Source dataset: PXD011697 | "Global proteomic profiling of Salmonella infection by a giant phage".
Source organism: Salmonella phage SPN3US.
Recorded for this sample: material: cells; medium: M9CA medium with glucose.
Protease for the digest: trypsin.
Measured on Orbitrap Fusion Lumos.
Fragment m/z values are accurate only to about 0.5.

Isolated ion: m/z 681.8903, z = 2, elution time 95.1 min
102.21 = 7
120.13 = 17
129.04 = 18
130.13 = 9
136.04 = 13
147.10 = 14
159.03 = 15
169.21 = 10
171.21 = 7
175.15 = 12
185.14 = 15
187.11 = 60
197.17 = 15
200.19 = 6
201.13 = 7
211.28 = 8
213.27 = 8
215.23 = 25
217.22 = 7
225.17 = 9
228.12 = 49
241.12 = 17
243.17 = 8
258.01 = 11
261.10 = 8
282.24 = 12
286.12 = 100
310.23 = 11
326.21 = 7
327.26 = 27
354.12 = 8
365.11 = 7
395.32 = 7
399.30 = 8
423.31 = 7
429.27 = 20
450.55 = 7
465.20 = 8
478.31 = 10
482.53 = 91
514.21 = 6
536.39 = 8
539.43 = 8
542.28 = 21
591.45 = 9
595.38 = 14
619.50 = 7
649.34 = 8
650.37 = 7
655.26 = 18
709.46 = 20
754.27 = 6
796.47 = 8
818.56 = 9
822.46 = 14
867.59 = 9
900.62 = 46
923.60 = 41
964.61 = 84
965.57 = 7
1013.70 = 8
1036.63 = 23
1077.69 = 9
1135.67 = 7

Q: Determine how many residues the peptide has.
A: The peptide is 12 residues long.

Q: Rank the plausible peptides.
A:
1) DAVLPAIM[Oxidation]LLYK 99%

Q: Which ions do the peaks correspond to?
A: y1 (147.10), y2 (310.23), y3 (423.31), y4 (536.39), y6 (796.47), y7 (867.59), y8 (964.61), y8(2+) (482.53), y9 (1077.69), b2 (187.11), b3 (286.12), b4 (399.30), y1-H2O (129.04), b2-H2O (169.21), b5-H2O (478.31), a2 (159.03), a3 (258.01), imm. Y (136.04), y8+i (965.57)

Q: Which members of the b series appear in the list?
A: b2, b3 and b4.

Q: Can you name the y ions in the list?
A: y1, y2, y3, y4, y6, y7, y8 and y9.

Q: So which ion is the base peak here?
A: The annotation at m/z 286.12 is b3, which stands for the first 3 residues (DAV), charge 1+.

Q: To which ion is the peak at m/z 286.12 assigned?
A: The signal at m/z 286.12 corresponds to b3, namely the first 3 residues (DAV), charge 1+.